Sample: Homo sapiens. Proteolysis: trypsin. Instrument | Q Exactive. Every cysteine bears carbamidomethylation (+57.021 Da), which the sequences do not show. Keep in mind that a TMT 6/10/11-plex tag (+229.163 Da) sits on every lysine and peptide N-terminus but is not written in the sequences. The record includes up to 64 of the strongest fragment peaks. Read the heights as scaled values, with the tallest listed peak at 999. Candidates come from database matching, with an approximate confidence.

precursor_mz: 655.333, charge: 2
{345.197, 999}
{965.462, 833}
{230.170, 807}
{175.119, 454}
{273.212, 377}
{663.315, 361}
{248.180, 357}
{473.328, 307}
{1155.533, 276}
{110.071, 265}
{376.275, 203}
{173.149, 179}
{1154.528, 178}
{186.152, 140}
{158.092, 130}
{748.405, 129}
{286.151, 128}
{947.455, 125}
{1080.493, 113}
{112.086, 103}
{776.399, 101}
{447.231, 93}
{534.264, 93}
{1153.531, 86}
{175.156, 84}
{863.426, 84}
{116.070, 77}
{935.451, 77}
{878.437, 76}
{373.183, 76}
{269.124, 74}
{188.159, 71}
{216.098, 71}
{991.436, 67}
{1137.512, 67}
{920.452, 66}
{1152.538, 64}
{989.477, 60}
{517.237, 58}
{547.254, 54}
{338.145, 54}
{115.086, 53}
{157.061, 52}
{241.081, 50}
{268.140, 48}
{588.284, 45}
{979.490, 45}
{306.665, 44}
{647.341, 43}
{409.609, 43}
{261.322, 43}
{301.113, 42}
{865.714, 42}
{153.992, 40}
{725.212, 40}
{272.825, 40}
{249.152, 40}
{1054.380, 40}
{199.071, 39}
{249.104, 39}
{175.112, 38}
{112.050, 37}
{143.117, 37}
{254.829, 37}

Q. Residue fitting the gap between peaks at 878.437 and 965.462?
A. A difference of 87.025 is observed; it matches serine (S), residue mass 87.032.

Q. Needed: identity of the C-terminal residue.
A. R, arginine.

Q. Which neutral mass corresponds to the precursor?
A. Take the m/z, subtract 1.00728, multiply what remains by 2, and you get 1308.651 Da.

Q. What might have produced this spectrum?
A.
1. N[Deamidated]SSSGISGSQR - 99%

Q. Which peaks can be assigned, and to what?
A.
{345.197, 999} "b1"
{965.462, 833} "y10"
{230.170, 807} "tag ion"
{175.119, 454} "y1"
{273.212, 377} "?"
{663.315, 361} "b5"
{248.180, 357} "?"
{473.328, 307} "?"
{1155.533, 276} "?"
{110.071, 265} "?"
{376.275, 203} "?"
{173.149, 179} "?"
{1154.528, 178} "?"
{186.152, 140} "?"
{158.092, 130} "y1-NH3"
{748.405, 129} "a6"
{286.151, 128} "y2-NH3"
{947.455, 125} "y10-H2O"
{1080.493, 113} "?"
{112.086, 103} "imm(R-NH3)"
{776.399, 101} "b6"
{447.231, 93} "y4"
{534.264, 93} "y5"
{1153.531, 86} "?"
{175.156, 84} "?"
{863.426, 84} "b7"
{116.070, 77} "?"
{935.451, 77} "?"
{878.437, 76} "y9"
{373.183, 76} "y3-NH3"
{269.124, 74} "?"
{188.159, 71} "?"
{216.098, 71} "internal SQ"
{991.436, 67} "?"
{1137.512, 67} "?"
{920.452, 66} "b8"
{1152.538, 64} "?"
{989.477, 60} "b9-H2O"
{517.237, 58} "y5-NH3"
{547.254, 54} "?"
{338.145, 54} "?"
{115.086, 53} "?"
{157.061, 52} "?"
{241.081, 50} "?"
{268.140, 48} "?"
{588.284, 45} "b4-H2O"
{979.490, 45} "?"
{306.665, 44} "?"
{647.341, 43} "y6"
{409.609, 43} "?"
{261.322, 43} "?"
{301.113, 42} "?"
{865.714, 42} "?"
{153.992, 40} "?"
{725.212, 40} "?"
{272.825, 40} "?"
{249.152, 40} "?"
{1054.380, 40} "?"
{199.071, 39} "?"
{249.104, 39} "?"
{175.112, 38} "?"
{112.050, 37} "?"
{143.117, 37} "?"
{254.829, 37} "?"

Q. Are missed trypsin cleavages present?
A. Count: 0.